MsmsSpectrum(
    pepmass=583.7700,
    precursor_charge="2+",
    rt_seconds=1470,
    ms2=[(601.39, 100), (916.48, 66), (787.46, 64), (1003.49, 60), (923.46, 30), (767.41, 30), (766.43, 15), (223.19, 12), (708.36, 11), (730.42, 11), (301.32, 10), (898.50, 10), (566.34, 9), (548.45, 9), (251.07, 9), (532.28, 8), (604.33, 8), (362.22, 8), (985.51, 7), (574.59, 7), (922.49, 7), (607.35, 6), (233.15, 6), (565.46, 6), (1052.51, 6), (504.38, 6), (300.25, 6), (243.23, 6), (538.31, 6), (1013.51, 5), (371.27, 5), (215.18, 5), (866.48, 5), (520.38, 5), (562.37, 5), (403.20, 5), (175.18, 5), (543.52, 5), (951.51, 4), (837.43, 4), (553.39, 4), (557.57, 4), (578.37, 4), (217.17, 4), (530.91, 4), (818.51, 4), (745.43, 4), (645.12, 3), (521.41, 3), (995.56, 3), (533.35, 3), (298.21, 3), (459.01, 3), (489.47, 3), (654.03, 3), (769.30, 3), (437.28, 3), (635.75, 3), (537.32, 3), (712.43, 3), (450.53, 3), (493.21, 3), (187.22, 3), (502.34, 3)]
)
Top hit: YSEGEPSLER
Est. probability: 99%
PTMs: none
Formula: C49H75N13O20
Calculated mass: 1165.5251 Da
Error: +0.3 ppm
Explained intensity: 58%
Bond coverage: 7 of 9
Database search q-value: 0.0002
Stretches of unproven order: S7-E9
Peak identities:
  601.39 y5
  916.48 y8
  787.46 y7
  1003.49 y9
  223.19 a2
  730.42 y6
  301.32 y5++
  898.50 y8-H2O
  566.34 b5
  251.07 b2
  362.22 b3-H2O
  985.51 y9-H2O
  233.15 b2-H2O
  504.38 y4
  175.18 y1
  437.28 b4
  712.43 y6-H2O
  502.34 y9++

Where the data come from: The proteins were cleaved with trypsin. Instrument used: Orbitrap Fusion Lumos. Fragment m/z values are accurate only to about 0.5.